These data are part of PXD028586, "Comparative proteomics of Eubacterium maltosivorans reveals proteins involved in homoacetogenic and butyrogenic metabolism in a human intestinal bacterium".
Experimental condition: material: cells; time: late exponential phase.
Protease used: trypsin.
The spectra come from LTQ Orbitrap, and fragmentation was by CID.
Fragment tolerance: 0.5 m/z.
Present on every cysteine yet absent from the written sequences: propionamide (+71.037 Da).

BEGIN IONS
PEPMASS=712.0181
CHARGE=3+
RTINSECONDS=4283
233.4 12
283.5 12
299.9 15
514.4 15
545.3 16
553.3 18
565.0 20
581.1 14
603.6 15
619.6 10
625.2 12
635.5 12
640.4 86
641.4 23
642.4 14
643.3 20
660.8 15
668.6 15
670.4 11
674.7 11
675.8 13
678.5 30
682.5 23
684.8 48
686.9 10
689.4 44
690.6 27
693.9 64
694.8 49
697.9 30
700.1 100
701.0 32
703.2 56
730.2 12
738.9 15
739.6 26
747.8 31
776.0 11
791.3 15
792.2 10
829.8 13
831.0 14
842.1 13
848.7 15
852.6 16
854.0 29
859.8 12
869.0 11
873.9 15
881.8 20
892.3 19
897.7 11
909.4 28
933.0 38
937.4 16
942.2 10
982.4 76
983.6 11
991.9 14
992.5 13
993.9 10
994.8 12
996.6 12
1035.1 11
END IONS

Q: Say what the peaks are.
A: 553.3 -> y5; 640.4 -> y6; 641.4 -> y6 iso1; 689.4 -> b13-H2O 2+; 747.8 -> b14 2+; 791.3 -> b7 or b15 2+; 842.1 -> b16 2+; 852.6 -> y8; 909.4 -> y9; 994.8 -> b19 2+; 996.6 -> y10

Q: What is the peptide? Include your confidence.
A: {"YTDGKPEFLSSGIVSTTGM(+15.99)K": 0.99}

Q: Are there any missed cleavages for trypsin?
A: Zero missed sites.

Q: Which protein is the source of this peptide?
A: Diol dehydratase reactivase subunit alpha (CPZ25_010705, A0A4P9CAF4), residues 20 to 39.

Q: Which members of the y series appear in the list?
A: y5, y6, y8, y9 and y10.